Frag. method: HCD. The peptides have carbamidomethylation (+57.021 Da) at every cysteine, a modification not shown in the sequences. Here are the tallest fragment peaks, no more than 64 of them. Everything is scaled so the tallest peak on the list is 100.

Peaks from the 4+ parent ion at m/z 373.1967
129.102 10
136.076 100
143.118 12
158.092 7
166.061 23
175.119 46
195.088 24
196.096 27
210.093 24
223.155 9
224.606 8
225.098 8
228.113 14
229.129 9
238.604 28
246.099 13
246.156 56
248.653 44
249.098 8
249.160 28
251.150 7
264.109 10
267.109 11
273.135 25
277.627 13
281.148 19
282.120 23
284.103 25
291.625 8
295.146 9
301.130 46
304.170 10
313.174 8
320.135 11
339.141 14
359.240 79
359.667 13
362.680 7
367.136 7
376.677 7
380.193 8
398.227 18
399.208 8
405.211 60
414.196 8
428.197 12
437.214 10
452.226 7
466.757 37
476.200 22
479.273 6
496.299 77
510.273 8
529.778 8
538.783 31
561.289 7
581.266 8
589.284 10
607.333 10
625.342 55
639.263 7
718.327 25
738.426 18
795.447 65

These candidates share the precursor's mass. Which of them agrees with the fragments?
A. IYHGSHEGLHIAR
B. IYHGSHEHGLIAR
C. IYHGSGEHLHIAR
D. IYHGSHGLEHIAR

IYHGSHGLEHIAR (D).

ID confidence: firm, 99%
Interpreted peaks: 136.08 [Imm-Y], 359.24 [y3], 496.30 [y4], 795.45 [y7], 405.21 [y11^3+], 246.16 [y2], 625.34 [y5], 301.13 [YH internal], 175.12 [y1], 248.65 [y4^2+], 466.76 [y8^2+], 538.78 [y10^2+], 249.16 [a2], 273.14 [YH-CO internal], 195.09 [HG internal], 282.12 [HGS internal], 398.23 [y7^2+], 738.43 [y6], 339.14 [GSHG internal], 267.11 [EH internal], 264.11 [HGS-H2O internal], 437.21 [HGLE internal], 304.17 [y5-H2O^2+], 607.33 [y5-H2O], 229.13 [y2-NH3], 223.16 [HI-CO internal], 313.17 [y5^2+], 225.10 [SH internal], 380.19 [LEH internal], 249.10 [EH-H2O internal], 529.78 [y10-H2O^2+], 510.27 [y9^2+], 251.15 [HI internal], 158.09 [y1-NH3], 376.68 [b7^2+], 479.27 [y4-NH3]